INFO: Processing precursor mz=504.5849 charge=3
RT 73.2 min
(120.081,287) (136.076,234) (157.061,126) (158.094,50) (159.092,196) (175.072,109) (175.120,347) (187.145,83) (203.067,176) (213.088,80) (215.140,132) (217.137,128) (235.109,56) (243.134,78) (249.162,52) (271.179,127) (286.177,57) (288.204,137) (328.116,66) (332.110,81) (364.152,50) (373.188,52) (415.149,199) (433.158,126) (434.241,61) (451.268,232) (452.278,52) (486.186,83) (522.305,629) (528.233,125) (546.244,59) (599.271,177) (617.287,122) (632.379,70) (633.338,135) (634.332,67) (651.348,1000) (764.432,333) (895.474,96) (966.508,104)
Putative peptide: SDETIAMIEAYLR [0.99]
Modified residues: none
Elemental formula: C65H106N16O23S
Calculated monoisotopic mass: 1510.7337 Da
Precursor mass error: -0.6 ppm
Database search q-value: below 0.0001
Neutral mass: 1510.733 Da
Fragment annotation:
(120.081,287)(n/a) (136.076,234)(immonium Y) (157.061,126)(n/a) (158.094,50)(y1-NH3) (159.092,196)(n/a) (175.072,109)(a2) (175.120,347)(y1) (187.145,83)(internal TI-CO) (203.067,176)(b2) (213.088,80)(n/a) (215.140,132)(internal TI) (217.137,128)(n/a) (235.109,56)(internal AY) (243.134,78)(internal IE) (249.162,52)(n/a) (271.179,127)(y2-NH3) (286.177,57)(internal TIA) (288.204,137)(y2) (328.116,66)(n/a) (332.110,81)(b3) (364.152,50)(internal EAY) (373.188,52)(n/a) (415.149,199)(b4-H2O) (433.158,126)(b4) (434.241,61)(y3-NH3) (451.268,232)(y3) (452.278,52)(n/a) (486.186,83)(n/a) (522.305,629)(y4) (528.233,125)(b5-H2O) (546.244,59)(b5) (599.271,177)(b6-H2O) (617.287,122)(n/a) (632.379,70)(n/a) (633.338,135)(y5-H2O) (634.332,67)(n/a) (651.348,1000)(y5) (764.432,333)(y6) (895.474,96)(y7) (966.508,104)(y8)

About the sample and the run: Enzyme used for proteolysis: trypsin. How were the ions fragmented? By HCD.